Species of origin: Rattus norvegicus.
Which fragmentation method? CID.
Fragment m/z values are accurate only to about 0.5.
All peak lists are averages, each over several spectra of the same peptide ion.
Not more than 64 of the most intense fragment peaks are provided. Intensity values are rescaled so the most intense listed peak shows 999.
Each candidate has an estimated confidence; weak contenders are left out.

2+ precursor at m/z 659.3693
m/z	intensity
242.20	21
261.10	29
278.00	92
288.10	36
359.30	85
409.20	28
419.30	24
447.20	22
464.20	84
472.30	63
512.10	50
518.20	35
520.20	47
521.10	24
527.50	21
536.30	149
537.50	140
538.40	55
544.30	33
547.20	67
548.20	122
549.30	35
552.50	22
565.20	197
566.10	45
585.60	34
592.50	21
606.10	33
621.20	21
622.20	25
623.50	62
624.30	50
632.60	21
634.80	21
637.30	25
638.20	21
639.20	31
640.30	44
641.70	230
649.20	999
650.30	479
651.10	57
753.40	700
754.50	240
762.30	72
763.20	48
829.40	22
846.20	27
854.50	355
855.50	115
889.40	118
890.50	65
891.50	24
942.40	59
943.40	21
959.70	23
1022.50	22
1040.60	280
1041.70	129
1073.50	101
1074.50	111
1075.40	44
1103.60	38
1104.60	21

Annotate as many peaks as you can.
261.10 [b2-NH3] | 278.00 [b2] | 288.10 [y2] | 359.30 [y3] | 447.20 [b3-NH3] | 464.20 [b3] | 472.30 [y4] | 547.20 [b4-H2O] | 548.20 [b4-NH3] | 549.30 [b4-NH3 isotope] | 565.20 [b4] | 566.10 [b4 isotope] | 753.40 [y7] | 754.50 [y7 isotope] | 829.40 [b7-NH3] | 854.50 [y8] | 855.50 [y8 isotope] | 942.40 [b8-NH3] | 943.40 [b8-NH3 isotope] | 1022.50 [y9-H2O] | 1040.60 [y9] | 1041.70 [y9 isotope]

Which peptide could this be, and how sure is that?
YNWTPALIALR
Match probability: 99%
Competing matches: none in contention

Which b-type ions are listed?
b2, b3 and b4.

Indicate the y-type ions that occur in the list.
y2, y3, y4, y7, y8 and y9.

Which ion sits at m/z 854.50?
The signal at m/z 854.50 corresponds to y8, namely the last 8 residues (TPALIALR), charge 1+.